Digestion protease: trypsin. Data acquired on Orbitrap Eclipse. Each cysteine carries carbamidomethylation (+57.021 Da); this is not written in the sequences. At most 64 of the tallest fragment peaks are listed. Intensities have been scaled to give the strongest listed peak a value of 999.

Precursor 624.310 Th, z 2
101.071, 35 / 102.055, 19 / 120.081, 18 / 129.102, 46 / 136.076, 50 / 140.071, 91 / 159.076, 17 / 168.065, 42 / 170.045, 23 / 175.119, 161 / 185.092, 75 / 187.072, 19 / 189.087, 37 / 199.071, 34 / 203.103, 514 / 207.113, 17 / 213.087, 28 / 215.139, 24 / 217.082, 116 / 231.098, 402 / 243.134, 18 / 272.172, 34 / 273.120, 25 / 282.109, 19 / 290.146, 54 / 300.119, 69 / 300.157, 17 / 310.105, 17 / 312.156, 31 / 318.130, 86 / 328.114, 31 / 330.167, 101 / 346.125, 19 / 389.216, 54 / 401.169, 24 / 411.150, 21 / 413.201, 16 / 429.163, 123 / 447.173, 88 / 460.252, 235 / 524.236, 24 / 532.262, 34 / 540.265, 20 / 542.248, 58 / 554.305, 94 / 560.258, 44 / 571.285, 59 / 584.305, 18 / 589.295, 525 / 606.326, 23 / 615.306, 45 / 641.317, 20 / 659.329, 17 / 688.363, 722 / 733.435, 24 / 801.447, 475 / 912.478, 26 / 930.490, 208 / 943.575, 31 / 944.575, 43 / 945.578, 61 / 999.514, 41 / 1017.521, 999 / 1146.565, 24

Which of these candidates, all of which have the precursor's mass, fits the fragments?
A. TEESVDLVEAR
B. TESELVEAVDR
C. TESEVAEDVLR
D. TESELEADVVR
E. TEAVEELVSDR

The answer is B, TESELVEAVDR.

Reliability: 99%
Fragment annotation:
- imm. E, 102.055
- y1+, 175.119
- ES-CO internal, 189.087
- ES-H2O internal, 199.071
- a2+, 203.103
- b2-H2O+, 213.087
- EL-CO internal, 215.139
- ES internal, 217.082
- b2+, 231.098
- EL internal, 243.134
- y2-NH3+, 273.120
- y2+, 290.146
- b3-H2O+, 300.119
- VEA internal, 300.157
- SEL-H2O internal, 312.156
- b3+, 318.130
- ESE-H2O internal, 328.114
- SEL internal, 330.167
- ESE internal, 346.125
- y3+, 389.216
- b4-H2O+, 429.163
- b4+, 447.173
- y4+, 460.252
- a5+, 532.262
- b5-H2O+, 542.248
- b5+, 560.258
- y5-H2O+, 571.285
- y5+, 589.295
- p-H2O++, 615.306
- b6-H2O+, 641.317
- b6+, 659.329
- y6+, 688.363
- y7+, 801.447
- y8-H2O+, 912.478
- y8+, 930.490
- y9-H2O+, 999.514
- y9+, 1017.521
- y10+, 1146.565